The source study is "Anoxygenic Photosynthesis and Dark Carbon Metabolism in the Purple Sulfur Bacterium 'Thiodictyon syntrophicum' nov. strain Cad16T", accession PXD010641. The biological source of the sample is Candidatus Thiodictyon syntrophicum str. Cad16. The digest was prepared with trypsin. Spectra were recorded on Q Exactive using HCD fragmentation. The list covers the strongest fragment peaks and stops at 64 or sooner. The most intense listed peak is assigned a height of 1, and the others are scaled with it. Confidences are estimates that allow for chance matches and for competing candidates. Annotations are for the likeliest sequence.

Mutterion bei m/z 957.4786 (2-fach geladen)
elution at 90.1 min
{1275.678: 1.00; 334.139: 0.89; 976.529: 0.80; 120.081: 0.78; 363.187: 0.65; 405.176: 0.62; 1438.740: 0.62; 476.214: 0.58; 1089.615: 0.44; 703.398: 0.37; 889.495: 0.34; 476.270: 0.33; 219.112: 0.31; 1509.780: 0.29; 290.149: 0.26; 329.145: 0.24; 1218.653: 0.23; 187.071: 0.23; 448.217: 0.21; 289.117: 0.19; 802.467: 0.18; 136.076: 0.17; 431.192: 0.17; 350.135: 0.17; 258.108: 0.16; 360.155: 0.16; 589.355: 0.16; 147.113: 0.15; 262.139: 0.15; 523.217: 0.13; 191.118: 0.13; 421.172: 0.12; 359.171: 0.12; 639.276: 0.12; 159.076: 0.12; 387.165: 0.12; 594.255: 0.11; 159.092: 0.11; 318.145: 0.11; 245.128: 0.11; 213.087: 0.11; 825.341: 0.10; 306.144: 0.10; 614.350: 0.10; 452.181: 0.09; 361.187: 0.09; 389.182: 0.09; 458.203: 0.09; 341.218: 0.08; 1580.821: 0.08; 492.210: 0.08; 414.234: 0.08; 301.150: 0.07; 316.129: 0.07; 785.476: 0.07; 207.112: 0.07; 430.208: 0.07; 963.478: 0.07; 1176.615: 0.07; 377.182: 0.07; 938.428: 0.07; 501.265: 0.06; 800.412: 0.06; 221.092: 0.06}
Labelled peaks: 147.11 is y1, 262.14 is y2, 363.19 is y3, 476.27 is y4, 589.36 is y5, 703.40 is y6, 802.47 is y7, 889.50 is y8, 976.53 is y9, 1089.62 is y10, 1218.65 is y11, 1275.68 is y12, 1438.74 is y13, 1509.78 is y14, 1580.82 is y15, 187.07 is b2, 334.14 is b3, 405.18 is b4, 476.21 is b5, 639.28 is b6, 825.34 is b8, 938.43 is b9, 316.13 is b3-H2O, 387.17 is b4-H2O, 458.20 is b5-H2O, 159.08 is a2, 306.14 is a3, 377.18 is a4, 448.22 is a5, 191.12 is int. AF-CO, 219.11 is int. AF, 221.09 is int. YG, 290.15 is int. AFA, 301.15 is int. SVN, 341.22 is int. NLI, 350.14 is int. YGE, 361.19 is int. AFAA, 414.23 is int. SVNL, 421.17 is int. AYGE, 120.08 is immonium F, 136.08 is immonium Y
Top candidate: DAFAAYGEISSVNLITDK 99%
Mods: none; Precursor error: +0.4 ppm; Backbone bonds with an ion: 16 of 17; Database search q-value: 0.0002; Precursor neutral mass: 1912.943 Da; Order not fixed by the main ion series: D1-A2